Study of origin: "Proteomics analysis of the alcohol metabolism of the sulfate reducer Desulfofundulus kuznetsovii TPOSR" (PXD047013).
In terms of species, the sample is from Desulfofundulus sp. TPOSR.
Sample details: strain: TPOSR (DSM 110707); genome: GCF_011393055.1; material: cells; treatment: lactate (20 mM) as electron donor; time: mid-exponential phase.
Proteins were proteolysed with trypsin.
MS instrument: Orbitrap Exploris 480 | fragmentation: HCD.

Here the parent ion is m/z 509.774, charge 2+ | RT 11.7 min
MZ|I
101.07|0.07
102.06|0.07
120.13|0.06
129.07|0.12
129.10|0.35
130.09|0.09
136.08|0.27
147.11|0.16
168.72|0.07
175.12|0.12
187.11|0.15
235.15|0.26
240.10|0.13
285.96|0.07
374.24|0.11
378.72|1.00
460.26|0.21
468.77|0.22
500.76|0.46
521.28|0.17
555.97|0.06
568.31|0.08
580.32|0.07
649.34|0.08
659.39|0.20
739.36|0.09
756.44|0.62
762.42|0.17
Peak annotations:
147.11 → y1
374.24 → y4
521.28 → y5
649.34 → y6
762.42 → y7
129.10 → y1-H2O
130.09 → y1-NH3
240.10 → b2-NH3
101.07 → a1
500.76 → precursor-H2O++
Top hit: QQLQM(ox)GGIK, probability 0.99
Modifications: oxidation on M5 | Calculated mass: 1017.5277 Da | Intensity explained: 32% | Bond coverage: 5 of 8 | From protein: Protein RecA (recA, A0A1M6B8S5) | Residues: 339-347 | Precursor neutral mass: 1017.533 Da | Order not shown by the fragments: G6-I8